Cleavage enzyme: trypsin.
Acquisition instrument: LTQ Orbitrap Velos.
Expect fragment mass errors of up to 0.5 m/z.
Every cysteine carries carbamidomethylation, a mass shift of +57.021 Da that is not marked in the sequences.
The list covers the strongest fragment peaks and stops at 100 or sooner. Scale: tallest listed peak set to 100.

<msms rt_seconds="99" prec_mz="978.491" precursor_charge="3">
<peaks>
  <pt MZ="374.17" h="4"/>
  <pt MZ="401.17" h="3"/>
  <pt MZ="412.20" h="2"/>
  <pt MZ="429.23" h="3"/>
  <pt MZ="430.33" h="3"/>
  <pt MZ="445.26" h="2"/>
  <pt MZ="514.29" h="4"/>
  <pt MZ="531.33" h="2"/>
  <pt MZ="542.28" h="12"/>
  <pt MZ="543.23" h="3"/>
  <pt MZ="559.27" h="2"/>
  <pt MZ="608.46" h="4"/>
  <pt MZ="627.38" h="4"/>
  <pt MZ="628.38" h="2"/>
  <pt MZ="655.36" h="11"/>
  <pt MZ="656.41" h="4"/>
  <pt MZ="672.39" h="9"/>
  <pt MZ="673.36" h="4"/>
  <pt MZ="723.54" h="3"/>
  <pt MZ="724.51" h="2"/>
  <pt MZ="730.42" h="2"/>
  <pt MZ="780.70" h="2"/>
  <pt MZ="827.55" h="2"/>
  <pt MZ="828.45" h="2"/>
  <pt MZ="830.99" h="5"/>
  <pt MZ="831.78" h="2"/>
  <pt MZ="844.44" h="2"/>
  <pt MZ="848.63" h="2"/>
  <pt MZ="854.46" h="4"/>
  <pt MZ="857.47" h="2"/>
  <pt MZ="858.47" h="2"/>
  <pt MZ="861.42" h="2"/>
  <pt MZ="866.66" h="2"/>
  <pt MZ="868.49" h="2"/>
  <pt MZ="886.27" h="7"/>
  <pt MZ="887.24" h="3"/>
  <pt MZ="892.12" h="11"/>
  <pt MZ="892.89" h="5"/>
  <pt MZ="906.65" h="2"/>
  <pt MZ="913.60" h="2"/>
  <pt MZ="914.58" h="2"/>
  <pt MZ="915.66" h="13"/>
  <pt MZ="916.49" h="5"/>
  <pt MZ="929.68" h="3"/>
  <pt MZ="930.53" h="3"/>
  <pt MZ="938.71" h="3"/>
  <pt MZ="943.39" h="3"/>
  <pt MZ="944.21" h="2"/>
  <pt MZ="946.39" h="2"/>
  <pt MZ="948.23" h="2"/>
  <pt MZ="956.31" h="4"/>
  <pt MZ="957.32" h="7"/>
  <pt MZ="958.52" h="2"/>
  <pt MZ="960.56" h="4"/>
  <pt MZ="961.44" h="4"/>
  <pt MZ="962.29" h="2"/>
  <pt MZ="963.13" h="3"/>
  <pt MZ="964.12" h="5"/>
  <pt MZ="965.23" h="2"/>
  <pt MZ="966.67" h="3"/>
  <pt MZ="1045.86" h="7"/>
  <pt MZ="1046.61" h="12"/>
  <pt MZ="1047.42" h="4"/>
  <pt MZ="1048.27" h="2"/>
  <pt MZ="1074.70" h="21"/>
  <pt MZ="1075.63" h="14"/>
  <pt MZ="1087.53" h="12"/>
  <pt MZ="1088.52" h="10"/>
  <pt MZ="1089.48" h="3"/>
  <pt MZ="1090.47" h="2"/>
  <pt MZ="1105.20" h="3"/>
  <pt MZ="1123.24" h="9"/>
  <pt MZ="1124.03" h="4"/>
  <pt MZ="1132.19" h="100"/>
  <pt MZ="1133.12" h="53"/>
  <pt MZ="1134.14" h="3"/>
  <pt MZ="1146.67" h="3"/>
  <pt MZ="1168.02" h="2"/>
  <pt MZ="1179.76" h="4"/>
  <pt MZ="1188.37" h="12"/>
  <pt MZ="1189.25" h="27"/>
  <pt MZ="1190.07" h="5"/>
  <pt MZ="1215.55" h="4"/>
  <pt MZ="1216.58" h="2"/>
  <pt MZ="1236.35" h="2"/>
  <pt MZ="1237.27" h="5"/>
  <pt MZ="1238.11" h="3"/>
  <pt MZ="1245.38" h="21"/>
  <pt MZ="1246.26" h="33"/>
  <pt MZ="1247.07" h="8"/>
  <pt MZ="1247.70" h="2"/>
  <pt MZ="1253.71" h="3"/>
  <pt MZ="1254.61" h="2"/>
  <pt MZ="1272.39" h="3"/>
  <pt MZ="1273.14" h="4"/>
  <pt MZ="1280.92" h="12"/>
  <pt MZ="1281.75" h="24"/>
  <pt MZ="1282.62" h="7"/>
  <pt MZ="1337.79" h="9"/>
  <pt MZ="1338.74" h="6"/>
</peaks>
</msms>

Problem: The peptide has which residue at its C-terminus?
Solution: R, that is, arginine.

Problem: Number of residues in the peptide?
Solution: 26 residues.

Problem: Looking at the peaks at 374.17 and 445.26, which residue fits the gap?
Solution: The gap comes to 71.09. The residue that fits is alanine (A), residue mass 71.04.

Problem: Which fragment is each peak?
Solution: y7+ at 861.42, y9+ +PE at 1087.53, y10+ +K at 1215.55, y16++ at 915.66, y19++ +GFN at 1074.70, y21++ +LN at 1188.37, y22++ +N at 1245.38, y23++ +A at 1280.92, y24+++ +L at 892.12, b3+ +FLL at 374.17, b4+ +A at 445.26, b5+ +N at 559.27, b6+ +L at 672.39, b5-NH3+ at 542.28, b6-NH3+ at 655.36, b5-NH3+ M+1 at 543.23, b6-NH3+ M+1 at 656.41, b6+ M+1 at 673.36, y9+ M+1 at 1088.52

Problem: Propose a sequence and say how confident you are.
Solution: FLLANLNGFNPATDMVKPEEMVVLDR - good

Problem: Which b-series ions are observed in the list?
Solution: b3, b4, b5 and b6.

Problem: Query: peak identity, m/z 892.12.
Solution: Ion: y24+++. m/z: 892.12. Corresponds to the last 24 residues (LANLNGFNPATDMVKPEEMVVLDR), charge 3+.

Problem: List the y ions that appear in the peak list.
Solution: y7, y9, y10, y16, y19, y21, y22, y23 and y24.

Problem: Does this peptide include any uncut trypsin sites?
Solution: Zero.